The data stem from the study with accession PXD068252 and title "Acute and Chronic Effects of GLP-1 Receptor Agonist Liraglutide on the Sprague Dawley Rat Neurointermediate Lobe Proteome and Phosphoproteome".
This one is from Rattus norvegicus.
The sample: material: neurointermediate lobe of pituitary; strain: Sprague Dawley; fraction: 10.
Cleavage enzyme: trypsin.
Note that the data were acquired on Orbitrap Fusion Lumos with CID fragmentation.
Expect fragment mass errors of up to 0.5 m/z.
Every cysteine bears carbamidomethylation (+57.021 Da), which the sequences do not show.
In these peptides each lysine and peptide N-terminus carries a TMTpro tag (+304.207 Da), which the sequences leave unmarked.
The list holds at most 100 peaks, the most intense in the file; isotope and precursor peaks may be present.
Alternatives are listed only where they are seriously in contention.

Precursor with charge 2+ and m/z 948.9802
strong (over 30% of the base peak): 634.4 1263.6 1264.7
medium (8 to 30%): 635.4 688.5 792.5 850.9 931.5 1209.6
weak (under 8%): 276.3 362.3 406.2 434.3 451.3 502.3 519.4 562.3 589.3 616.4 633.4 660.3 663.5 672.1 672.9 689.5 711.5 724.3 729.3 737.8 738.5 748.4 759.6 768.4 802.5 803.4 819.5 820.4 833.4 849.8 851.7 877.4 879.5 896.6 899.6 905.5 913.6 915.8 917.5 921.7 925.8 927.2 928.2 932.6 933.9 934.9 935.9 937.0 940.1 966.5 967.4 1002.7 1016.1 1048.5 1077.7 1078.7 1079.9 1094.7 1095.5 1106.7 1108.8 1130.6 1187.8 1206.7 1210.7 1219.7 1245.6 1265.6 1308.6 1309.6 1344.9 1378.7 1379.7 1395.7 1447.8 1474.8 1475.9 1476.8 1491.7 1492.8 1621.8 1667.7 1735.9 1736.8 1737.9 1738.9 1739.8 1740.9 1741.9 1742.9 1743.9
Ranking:
1) TLDPAEYDVSPETR | 99%
Calculated monoisotopic mass: 1895.9437 Da; Error: +1.1 ppm; Order not fixed by the main ion series: P4-A5, P11-E12, T13-R14
Fragment annotation:
y11: 1263.6
b3: 634.4
y11+i: 1264.7
y6: 688.5
b8: 1209.6
b6: 931.5
b3+i: 635.4
y8: 966.5
b2: 519.4
y12: 1378.7
b1: 406.2
y6+i: 689.5
precursor-H2O^2: 940.1
b12: 1621.8
b10: 1395.7
b6+i: 932.6
b8+i: 1210.7
y9: 1095.5
y5: 589.3
y4: 502.3
b9: 1308.6
b5: 802.5
b6-H2O: 913.6
y13: 1491.7
b7: 1094.7
y12+i: 1379.7
y8+i: 967.4
b9+i: 1309.6